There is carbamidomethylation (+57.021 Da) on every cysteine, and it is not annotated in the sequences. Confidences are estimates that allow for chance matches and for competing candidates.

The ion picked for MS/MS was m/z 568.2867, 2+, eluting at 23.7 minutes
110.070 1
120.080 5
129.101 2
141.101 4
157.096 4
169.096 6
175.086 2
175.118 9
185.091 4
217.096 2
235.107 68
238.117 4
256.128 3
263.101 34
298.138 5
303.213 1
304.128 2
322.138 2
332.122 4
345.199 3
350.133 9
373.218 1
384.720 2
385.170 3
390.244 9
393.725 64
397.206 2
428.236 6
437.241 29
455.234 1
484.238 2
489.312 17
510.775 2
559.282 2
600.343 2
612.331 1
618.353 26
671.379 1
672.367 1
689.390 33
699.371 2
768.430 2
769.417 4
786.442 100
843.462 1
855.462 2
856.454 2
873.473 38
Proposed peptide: DFSPAEVSKR (prob. 0.99)
Modifications: none
Elemental formula: C49H78N14O17
Theoretical neutral mass: 1134.5669 Da
Precursor error: -7.1 ppm
Share of listed intensity explained: 98%
Bonds covered: 9 of 9
Protein: Histidine--tRNA ligase (hisS, A5F9R5)
Location: 13-22
Taxon: Flavobacterium johnsoniae
Identified fragments: 120.080: imm(F), 141.101: internal PA-28, 157.096: internal SP-28, 169.096: internal PA, 175.118: y1, 185.091: internal SP, 235.107: a2, 238.117: internal SPA-18, 256.128: internal SPA, 263.101: b2, 298.138: internal PAE, 303.213: y2, 322.138: a3, 332.122: b3-18, 345.199: y6^2, 350.133: b3, 373.218: y3-17, 384.720: y7-18^2, 385.170: internal SPAE, 390.244: y3, 393.725: y7^2, 397.206: internal PAEV, 428.236: y8-18^2, 437.241: y8^2, 484.238: internal PAEVS, 489.312: y4, 510.775: y9^2, 559.282: p-18^2, 600.343: y5-18, 612.331: internal PAEVSK, 618.353: y5, 671.379: y6-18, 672.367: y6-17, 689.390: y6, 768.430: y7-18, 769.417: y7-17, 786.442: y7, 855.462: y8-18, 856.454: y8-17, 873.473: y8

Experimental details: The sample was prepared from Flavobacterium johnsoniae UW101. Conditions of this sample: strain: UW101; material: soluble fraction; extract: SDS-PAGE gel bands, trypsin digest. Enzyme used for proteolysis: trypsin. Run on Orbitrap Fusion Lumos.